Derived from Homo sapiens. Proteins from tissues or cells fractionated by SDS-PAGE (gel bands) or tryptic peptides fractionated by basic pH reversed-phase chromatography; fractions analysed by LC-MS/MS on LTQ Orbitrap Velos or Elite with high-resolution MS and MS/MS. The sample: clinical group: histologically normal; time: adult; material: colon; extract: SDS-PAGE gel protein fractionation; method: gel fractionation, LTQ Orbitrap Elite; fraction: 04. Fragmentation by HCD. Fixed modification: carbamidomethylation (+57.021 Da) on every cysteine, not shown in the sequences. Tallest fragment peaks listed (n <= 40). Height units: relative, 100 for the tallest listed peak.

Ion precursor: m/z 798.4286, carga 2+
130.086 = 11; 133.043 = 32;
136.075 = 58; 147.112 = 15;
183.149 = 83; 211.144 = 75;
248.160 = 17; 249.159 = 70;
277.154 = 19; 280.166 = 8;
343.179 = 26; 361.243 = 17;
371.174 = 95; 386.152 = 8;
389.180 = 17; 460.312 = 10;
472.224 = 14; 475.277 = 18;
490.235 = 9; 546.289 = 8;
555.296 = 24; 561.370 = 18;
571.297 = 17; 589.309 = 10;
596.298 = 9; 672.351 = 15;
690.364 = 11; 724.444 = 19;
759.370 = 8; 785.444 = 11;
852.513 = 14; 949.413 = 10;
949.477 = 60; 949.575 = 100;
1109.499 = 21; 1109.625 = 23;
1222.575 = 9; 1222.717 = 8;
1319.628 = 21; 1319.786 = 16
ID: YIPLCPGAYTVTIK [high]
Formula: C75H118N16O20S
Theoretical neutral mass: 1594.8429 Da
Error: -0.2 ppm
Matched intensity: 33%
Protein: Filamin-A (FLNA, P21333)
Location: 1221-1234
Organism: Homo sapiens
Order not fixed by the main ion series: Y1-I2, P3-T10, T12-I13
Ions assigned: {"130.086": "y(1)-NH3", "133.043": "imm C(cam)", "136.075": "imm Y", "147.112": "y(1)", "249.159": "a(2)", "277.154": "b(2)", "361.243": "y(3)", "371.174": "int PLC", "389.180": "int PGAY", "460.312": "y(4)"}